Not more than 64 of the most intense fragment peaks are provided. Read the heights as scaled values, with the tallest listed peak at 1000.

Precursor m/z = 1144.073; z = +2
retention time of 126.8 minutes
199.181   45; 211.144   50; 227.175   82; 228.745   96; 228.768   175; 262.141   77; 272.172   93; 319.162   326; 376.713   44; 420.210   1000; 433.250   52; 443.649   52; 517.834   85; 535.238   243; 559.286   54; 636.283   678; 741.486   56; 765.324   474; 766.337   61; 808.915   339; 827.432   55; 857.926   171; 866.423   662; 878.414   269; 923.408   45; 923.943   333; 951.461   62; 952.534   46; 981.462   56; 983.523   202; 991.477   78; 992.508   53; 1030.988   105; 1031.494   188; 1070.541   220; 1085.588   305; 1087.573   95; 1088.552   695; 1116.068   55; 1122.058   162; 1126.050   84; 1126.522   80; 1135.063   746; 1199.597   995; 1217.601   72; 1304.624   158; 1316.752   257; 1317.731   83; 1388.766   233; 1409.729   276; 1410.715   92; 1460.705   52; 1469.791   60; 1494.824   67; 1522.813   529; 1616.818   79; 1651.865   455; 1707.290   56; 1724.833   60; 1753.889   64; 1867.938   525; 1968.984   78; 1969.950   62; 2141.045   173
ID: LLVDDDRGVSEPLLETDTGDK
Reliability: 99%
Molecular formula: C96H159N25O39 | Explained intensity: 79% | Backbone bonds with an ion: 17 of 20 | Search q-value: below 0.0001 | Protein's organism: Mus musculus
Assigned peaks: a2 199.181, int. PL 211.144, b2 227.175, y2 262.141, y3 319.162, y4 420.210, y5 535.238, y6 636.283, y7 765.324, y15^2 808.915, b7 827.432, y16-NH3^2 857.926, y16^2 866.423, y8 878.414, y17^2 923.943, y18^2 981.462, b9 983.523, y19^2 1030.988, y19^2 isotope 1031.494, b10 1070.541, y10 1088.552, p-H2O^2 1135.063, b11 1199.597, y11 1217.601, y12 1304.624, b13 1409.729, y14 1460.705, a14 1494.824, b14 1522.813, y15 1616.818, b15 1651.865, b17 1867.938, b18 1968.984, b20 2141.045

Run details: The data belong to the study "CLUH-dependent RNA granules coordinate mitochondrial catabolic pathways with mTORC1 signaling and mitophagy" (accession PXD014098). Sample: Mus musculus. Proteins extracted in 4% SDS, acetone precipitated, reduced/alkylated, LysC/trypsin digested, SDB-RPS StageTip desalted; Easy nLC 1000 with 50 cm C18 column, 240 min gradient, Q Exactive Plus DDA top10 HCD; MaxQuant LFQ. Protein digestion was performed with trypsin. Fragment ions were generated by HCD.